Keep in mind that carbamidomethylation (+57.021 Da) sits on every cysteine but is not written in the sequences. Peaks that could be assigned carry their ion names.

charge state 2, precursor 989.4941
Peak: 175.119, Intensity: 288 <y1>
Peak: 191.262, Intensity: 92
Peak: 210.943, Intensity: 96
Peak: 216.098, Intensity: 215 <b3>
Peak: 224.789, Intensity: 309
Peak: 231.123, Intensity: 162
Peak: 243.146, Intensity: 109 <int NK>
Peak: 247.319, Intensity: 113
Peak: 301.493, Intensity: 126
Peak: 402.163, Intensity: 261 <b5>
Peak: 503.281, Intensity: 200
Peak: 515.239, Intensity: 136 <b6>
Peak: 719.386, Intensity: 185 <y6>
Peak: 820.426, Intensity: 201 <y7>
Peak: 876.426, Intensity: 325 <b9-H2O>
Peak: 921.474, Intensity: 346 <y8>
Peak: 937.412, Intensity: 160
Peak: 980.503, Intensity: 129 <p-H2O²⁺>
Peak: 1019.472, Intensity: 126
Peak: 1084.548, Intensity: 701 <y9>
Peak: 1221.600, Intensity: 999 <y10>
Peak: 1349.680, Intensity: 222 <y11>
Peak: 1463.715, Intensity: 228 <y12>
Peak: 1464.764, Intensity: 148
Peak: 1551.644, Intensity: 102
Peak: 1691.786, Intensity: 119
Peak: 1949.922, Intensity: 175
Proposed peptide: SGAADINKHYTTGPNYLR
Match confidence: confident, 99%
Next best: n/a
Formula: C86H132N26O28
Calculated mass: 1976.9704 Da
Mass error: +1.6 ppm
Explained intensity: 69%
Bonds covered: 10 of 17
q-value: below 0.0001
Observed mass: 1976.974 Da

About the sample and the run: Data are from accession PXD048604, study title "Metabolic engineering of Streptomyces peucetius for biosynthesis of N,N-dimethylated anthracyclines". Sample origin: Streptomyces peucetius subsp. caesius. Protease: trypsin. Spectra were recorded on Q Exactive HF using HCD fragmentation.